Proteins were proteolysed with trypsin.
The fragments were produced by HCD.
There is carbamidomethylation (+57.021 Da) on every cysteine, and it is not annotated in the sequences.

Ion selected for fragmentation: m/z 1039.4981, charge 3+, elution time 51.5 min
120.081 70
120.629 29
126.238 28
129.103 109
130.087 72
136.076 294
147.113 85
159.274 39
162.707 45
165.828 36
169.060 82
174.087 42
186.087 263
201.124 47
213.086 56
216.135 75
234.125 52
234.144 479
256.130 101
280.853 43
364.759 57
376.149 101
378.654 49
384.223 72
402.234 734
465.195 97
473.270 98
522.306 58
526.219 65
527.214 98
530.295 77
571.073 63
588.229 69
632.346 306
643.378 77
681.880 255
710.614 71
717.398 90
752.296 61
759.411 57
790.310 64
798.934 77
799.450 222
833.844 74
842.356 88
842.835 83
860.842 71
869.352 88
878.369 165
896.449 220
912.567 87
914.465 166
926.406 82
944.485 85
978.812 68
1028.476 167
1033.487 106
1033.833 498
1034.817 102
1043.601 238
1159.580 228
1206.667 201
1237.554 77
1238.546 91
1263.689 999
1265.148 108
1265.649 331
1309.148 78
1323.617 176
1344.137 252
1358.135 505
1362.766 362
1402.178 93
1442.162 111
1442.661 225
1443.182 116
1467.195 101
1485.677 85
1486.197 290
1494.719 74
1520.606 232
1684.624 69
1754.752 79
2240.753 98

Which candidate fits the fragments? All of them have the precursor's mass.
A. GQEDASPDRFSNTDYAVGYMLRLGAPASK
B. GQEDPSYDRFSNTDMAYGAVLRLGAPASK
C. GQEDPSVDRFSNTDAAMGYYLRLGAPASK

Pick A, GQEDASPDRFSNTDYAVGYMLRLGAPASK. Counting the matched b and y ions gives 26 for A, 13 for B and 13 for C.

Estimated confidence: 99%
Peak labels: 120.081 [F immonium] | 129.103 [y1-H2O] | 130.087 [y1-NH3] | 136.076 [Y immonium] | 147.113 [y1] | 169.060 [b2-NH3] | 186.087 [b2] | 213.086 [internal-PD] | 216.135 [y2-H2O] | 234.144 [y2] | 256.130 [internal-ASP] | 384.223 [y4-H2O] | 402.234 [y4] | 473.270 [y5] | 522.306 [y10^2] | 530.295 [y6] | 588.229 [b6] | 632.346 [y12^2] | 643.378 [y7] | 681.880 [y13^2] | 717.398 [y14^2] | 752.296 [b14-NH3^2] | 798.934 [y15^2] | 833.844 [b15-NH3^2] | 842.356 [b15^2] | 869.352 [b16-NH3^2] | 912.567 [y9] | 1033.487 [precursor-H2O^3] | 1033.833 [precursor-NH3^3] | 1043.601 [y10] | 1206.667 [y11] | 1237.554 [b22^2] | 1263.689 [y12] | 1265.148 [y23^2] | 1358.135 [b25^2] | 1362.766 [y13] | 1442.162 [b27^2] | 1442.661 [b27^2 isotope] | 1485.677 [b28^2] | 1520.606 [b14] | 1754.752 [b16]